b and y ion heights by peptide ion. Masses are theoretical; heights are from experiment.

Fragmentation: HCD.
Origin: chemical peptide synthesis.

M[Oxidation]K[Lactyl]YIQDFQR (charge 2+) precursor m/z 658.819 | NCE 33
175.119 : 15.1 (y1)
303.178 : 5.5 (y2)
348.159 : 33.6 (b2)
450.246 : 34.2 (y3)
511.222 : 25.1 (b3)
565.273 : 20.7 (y4)
585.301 : 0.8 (y8 2+)
624.306 : 2.1 (b4)
693.331 : 49.4 (y5)
806.416 : 61.0 (y6)
867.392 : 0.9 (b6)
969.479 : 100.0 (y7)
1169.595 : 12.0 (y8)

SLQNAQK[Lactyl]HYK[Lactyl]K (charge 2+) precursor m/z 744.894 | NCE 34
147.113 : 29.9 (y1)
201.123 : 67.5 (b2)
329.182 : 36.0 (b3)
347.229 : 51.9 (y2)
510.292 : 43.8 (y3)
514.262 : 23.3 (b5)
644.836 : 27.3 (y9 2+)
647.351 : 64.6 (y4)
847.467 : 45.9 (y5)
975.526 : 40.1 (y6)
1046.563 : 70.0 (y7)
1142.559 : 19.2 (b9)
1160.606 : 100.0 (y8)

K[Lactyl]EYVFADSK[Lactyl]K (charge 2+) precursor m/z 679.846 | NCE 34
147.113 : 79.4 (y1)
330.166 : 100.0 (b2)
347.229 : 23.4 (y2)
434.261 : 35.0 (y3)
493.229 : 79.8 (b3)
549.288 : 21.7 (y4)
620.325 : 54.0 (y5)
767.393 : 76.1 (y6)
866.462 : 38.4 (y7)
1029.525 : 61.9 (y8)

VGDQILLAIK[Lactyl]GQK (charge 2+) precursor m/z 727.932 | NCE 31
147.113 : 66.4 (y1)
157.097 : 31.4 (b2)
272.124 : 32.7 (b3)
275.171 : 16.0 (y2)
332.193 : 31.6 (y3)
400.183 : 49.6 (b4)
513.267 : 28.5 (b5)
532.309 : 30.4 (y4)
626.351 : 13.0 (b6)
645.393 : 49.1 (y5)
716.430 : 68.7 (y6)
810.472 : 4.2 (b8)
829.514 : 68.0 (y7)
942.598 : 100.0 (y8)
1055.682 : 30.9 (y9)
1183.741 : 0.9 (y10)
1298.768 : 0.5 (y11)
1355.789 : 3.6 (y12)

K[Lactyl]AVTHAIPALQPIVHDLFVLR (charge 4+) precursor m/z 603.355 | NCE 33
175.119 : 23.2 (y1)
272.160 : 7.3 (b2)
288.203 : 3.2 (y2)
305.171 : 80.0 (b5 2+)
340.690 : 61.1 (b6 2+)
371.226 : 5.3 (y9 3+)
371.229 : 5.3 (b3)
387.271 : 3.1 (y3)
397.232 : 6.7 (b7 2+)
445.758 : 4.2 (b8 2+)
450.259 : 13.1 (y7 2+)
472.277 : 4.5 (b4)
481.277 : 5.7 (b9 2+)
499.793 : 8.3 (y8 2+)
534.340 : 7.7 (y4)
539.987 : 11.5 (y14 3+)
604.861 : 39.9 (y10 2+)
609.336 : 15.6 (b5)
647.424 : 17.4 (y5)
675.382 : 2.2 (b18 3+)
680.373 : 57.9 (b6)
708.405 : 3.5 (b19 3+)
725.432 : 6.1 (y12 2+)
760.951 : 7.0 (y13 2+)
762.451 : 22.3 (y6)
793.457 : 33.9 (b7)
809.477 : 28.8 (y14 2+)
899.510 : 34.2 (y7)
961.547 : 8.0 (b9)
998.578 : 20.3 (y8)
1074.631 : 2.6 (b10)
1111.662 : 5.6 (y9)
1208.715 : 100.0 (y10)
1336.774 : 6.8 (y11)

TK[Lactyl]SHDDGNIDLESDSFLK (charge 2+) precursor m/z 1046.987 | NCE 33
147.113 : 100.0 (y1)
260.197 : 70.5 (y2)
302.171 : 54.2 (b2)
389.203 : 24.6 (b3)
407.265 : 37.5 (y3)
494.297 : 93.1 (y4)
526.262 : 21.9 (b4)
578.249 : 59.2 (b10 2+)
609.324 : 30.7 (y5)
634.791 : 18.8 (b11 2+)
641.289 : 46.7 (b5)
696.356 : 60.4 (y6)
699.313 : 16.7 (b12 2+)
756.316 : 49.9 (b6)
813.337 : 12.5 (b7)
825.399 : 46.7 (y7)
843.858 : 14.5 (b15 2+)
852.889 : 57.0 (y15 2+)
896.405 : 64.3 (y16 2+)
927.380 : 59.0 (b8)
938.483 : 72.3 (y8)
996.463 : 14.3 (y17 2+)
1040.464 : 61.2 (b9)
1053.510 : 45.2 (y9)
1155.491 : 87.3 (b10)
1166.594 : 36.2 (y10)
1268.575 : 35.4 (b11)
1280.637 : 12.3 (y11)
1337.658 : 49.9 (y12)
1397.618 : 42.6 (b12)
1452.685 : 56.4 (y13)
1567.712 : 70.4 (y14)
1599.677 : 25.5 (b14)
1686.709 : 12.0 (b15)
1704.771 : 22.2 (y15)
1791.803 : 21.7 (y16)

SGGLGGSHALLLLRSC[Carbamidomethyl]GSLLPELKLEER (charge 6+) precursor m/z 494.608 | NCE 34
145.061 : 0.6 (b2)
175.119 : 10.8 (y1)
202.082 : 73.4 (b3)
315.166 : 6.5 (b4)
394.237 : 2.1 (y6 2+)
433.204 : 0.9 (y3)
674.383 : 100.0 (y5)
787.467 : 55.9 (y6)
816.465 : 0.6 (y21 3+)

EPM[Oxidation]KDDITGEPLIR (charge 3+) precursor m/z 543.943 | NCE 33
175.119 : 16.3 (y1)
227.103 : 0.8 (b2)
249.674 : 24.9 (y4 2+)
288.203 : 9.7 (y2)
393.229 : 0.8 (y7 2+)
401.287 : 11.2 (y3)
498.340 : 100.0 (y4)
502.224 : 0.3 (b9 2+)
627.382 : 8.1 (y5)
628.846 : 0.8 (y11 2+)
684.404 : 54.8 (y6)
732.287 : 0.8 (b6)
750.890 : 0.4 (y13 2+)
785.452 : 37.0 (y7)
845.371 : 0.4 (b7)
898.536 : 1.0 (y8)
1128.589 : 0.8 (y10)

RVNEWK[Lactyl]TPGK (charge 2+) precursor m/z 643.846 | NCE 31
147.113 : 23.0 (y1)
204.134 : 20.0 (y2)
256.177 : 1.0 (b2)
301.187 : 100.0 (y3)
370.220 : 2.9 (b3)
402.235 : 16.0 (y4)
443.233 : 4.1 (b6 2+)
493.756 : 6.0 (b7 2+)
499.262 : 11.0 (b4)
542.283 : 0.8 (b8 2+)
602.351 : 4.2 (y5)
685.342 : 13.2 (b5)
788.430 : 1.6 (y6)
885.458 : 21.9 (b6)
917.473 : 0.8 (y7)
986.505 : 55.3 (b7)
1130.584 : 1.0 (y9)
1140.580 : 4.8 (b9)

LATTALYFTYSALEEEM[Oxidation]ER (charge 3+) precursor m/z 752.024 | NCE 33
175.119 : 51.0 (y1)
185.128 : 44.7 (b2)
286.176 : 13.1 (b3)
304.162 : 14.1 (y2)
387.224 : 8.7 (b4)
451.197 : 19.1 (y3)
458.261 : 17.8 (b5)
476.208 : 9.2 (y7 2+)
571.345 : 13.8 (b6)
580.240 : 35.2 (y4)
709.282 : 67.0 (y5)
734.408 : 15.1 (b7)
838.325 : 100.0 (y6)
951.409 : 56.6 (y7)
982.524 : 10.1 (b9)
1022.446 : 30.2 (y8)
1109.478 : 46.0 (y9)
1272.541 : 13.4 (y10)
1373.589 : 11.0 (y11)
1520.657 : 11.2 (y12)

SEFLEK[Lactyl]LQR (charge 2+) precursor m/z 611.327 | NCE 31
175.119 : 41.2 (y1)
217.082 : 100.0 (b2)
303.178 : 28.2 (y2)
364.150 : 43.5 (b3)
373.214 : 2.1 (y5 2+)
416.262 : 23.6 (y3)
429.756 : 3.8 (y6 2+)
477.234 : 2.7 (b4)
503.290 : 6.0 (y7 2+)
606.277 : 2.4 (b5)
616.378 : 41.3 (y4)
745.420 : 79.0 (y5)
806.393 : 3.7 (b6)
858.504 : 64.8 (y6)
919.477 : 1.6 (b7)
1005.573 : 47.5 (y7)
1134.615 : 0.5 (y8)

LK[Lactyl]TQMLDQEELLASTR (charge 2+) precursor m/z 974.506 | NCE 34
175.119 : 35.0 (y1)
276.167 : 10.4 (y2)
314.207 : 91.8 (b2)
363.199 : 43.3 (y3)
415.255 : 34.4 (b3)
434.236 : 47.6 (y4)
543.314 : 11.0 (b4)
547.320 : 32.4 (y5)
660.404 : 38.1 (y6)
674.354 : 12.5 (b5)
789.446 : 26.3 (y7)
1030.524 : 10.4 (b8)
1046.548 : 63.1 (y9)
1161.575 : 100.0 (y10)
1274.659 : 92.4 (y11)
1405.699 : 70.9 (y12)
1533.758 : 26.0 (y13)
1634.805 : 97.5 (y14)

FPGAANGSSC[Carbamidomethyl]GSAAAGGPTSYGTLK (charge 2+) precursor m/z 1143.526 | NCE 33
147.113 : 16.7 (y1)
245.128 : 14.4 (b2)
260.197 : 16.4 (y2)
302.150 : 21.1 (b3)
361.245 : 15.8 (y3)
373.187 : 19.3 (b4)
418.266 : 49.0 (y4)
444.224 : 15.6 (b5)
558.267 : 18.9 (b6)
581.329 : 19.9 (y5)
668.361 : 23.6 (y6)
866.462 : 31.4 (y8)
923.483 : 45.8 (y9)
980.505 : 100.0 (y10)
1051.542 : 46.5 (y11)
1069.992 : 22.1 (y24 2+)
1122.579 : 38.2 (y12)
1193.616 : 24.4 (y13)
1235.511 : 12.7 (b14)
1280.648 : 24.6 (y14)
1337.670 : 29.1 (y15)
1497.700 : 12.4 (y16)
1584.732 : 32.0 (y17)
1728.786 : 18.7 (y19)
1842.829 : 13.2 (y20)